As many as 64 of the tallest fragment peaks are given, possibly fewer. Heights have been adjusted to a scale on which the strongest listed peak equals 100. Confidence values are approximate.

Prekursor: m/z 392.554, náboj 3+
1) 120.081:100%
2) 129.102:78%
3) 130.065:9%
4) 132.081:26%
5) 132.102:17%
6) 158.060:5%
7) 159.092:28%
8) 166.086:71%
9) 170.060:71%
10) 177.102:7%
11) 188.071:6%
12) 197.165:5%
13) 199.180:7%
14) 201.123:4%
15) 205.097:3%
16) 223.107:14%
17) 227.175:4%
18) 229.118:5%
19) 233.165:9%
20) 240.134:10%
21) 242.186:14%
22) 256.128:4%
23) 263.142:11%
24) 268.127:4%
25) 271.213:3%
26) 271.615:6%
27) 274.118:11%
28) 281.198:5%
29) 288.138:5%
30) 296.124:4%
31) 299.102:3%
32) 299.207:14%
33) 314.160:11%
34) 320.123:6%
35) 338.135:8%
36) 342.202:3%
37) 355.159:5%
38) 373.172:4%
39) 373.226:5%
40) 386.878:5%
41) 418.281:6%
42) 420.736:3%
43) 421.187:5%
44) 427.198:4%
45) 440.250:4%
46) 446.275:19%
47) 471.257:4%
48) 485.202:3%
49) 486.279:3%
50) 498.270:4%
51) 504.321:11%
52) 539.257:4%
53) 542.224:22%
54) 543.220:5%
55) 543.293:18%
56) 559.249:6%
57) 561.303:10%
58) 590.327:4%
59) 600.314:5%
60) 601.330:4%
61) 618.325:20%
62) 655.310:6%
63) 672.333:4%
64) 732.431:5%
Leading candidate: WEKDIIKML
Estimated probability: 0.99
Other candidates: none close
Monoisotopic mass: 1174.6420 Da; Cleavages seen: 5 of 8; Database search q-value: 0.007; Stretches of unproven order: W1-K3, I6-K7
Ions assigned:
ion	m/z
y1 +L	132.102
y2 +M	263.142
y4 +IK	504.321
y6 +DI	732.431
b4	559.249
b5 +I	672.333
y3-18	373.226
y8-18^2	486.279
b3-17	427.198
b4-17	542.224
b4-17^2	271.615
b5-17	655.310
parent-17^3	386.878
W immonium	159.092

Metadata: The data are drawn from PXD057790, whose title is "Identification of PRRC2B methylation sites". Species: Homo sapiens. Anti-HA immunoprecipitation from HEK 293T cells; S-trap digestion with chymotrypsin, reduction and alkylation, Oasis HLB cleanup; nanoAcquity nanoLC on Q Exactive Plus, DDA Top10; Proteome Discoverer search for arginine methylation. Sample conditions: strain: HEK 293T; extract: chymotrypsin digest. Cleaved with chymotrypsin. The fragments were produced by HCD.